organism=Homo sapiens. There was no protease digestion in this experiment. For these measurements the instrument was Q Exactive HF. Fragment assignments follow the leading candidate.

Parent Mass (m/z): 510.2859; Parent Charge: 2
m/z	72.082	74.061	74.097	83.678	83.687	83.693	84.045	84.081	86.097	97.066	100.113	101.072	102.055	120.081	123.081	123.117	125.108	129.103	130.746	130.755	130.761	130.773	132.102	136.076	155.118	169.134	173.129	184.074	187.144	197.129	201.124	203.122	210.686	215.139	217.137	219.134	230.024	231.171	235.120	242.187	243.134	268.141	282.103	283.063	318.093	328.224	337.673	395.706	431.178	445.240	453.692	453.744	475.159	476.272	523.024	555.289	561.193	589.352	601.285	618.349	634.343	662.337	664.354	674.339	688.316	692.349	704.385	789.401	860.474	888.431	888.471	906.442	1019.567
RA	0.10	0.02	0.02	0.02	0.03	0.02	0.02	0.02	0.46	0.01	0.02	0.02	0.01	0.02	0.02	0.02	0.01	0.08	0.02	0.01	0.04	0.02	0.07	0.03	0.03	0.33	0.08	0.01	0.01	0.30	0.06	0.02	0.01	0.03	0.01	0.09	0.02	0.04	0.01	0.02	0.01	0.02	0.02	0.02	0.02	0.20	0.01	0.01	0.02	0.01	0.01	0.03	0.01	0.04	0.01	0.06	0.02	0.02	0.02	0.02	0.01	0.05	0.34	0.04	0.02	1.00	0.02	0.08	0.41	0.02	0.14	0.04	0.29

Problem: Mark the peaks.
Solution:
Imm-V 72.082
a1 84.045
Imm-L/I 86.097
Imm-Q 101.072
y1 132.102
int(PV-CO) 169.134
int(LS-CO) 173.129
int(PV) 197.129
int(LS) 201.124
y2 231.171
int(HP) 235.120
b2 268.141
y3 328.224
b6-H2O++ 337.673
b5 555.289
a6 664.354
b6-H2O 674.339
b6 692.349
b7 789.401
a8 860.474
b8 888.471
precursor 1019.567

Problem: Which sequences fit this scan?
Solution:
1. [Gln->pyro-Glu]-QRLSSHPVL [98%]

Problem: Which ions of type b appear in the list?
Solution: b2, b5, b6, b7 and b8.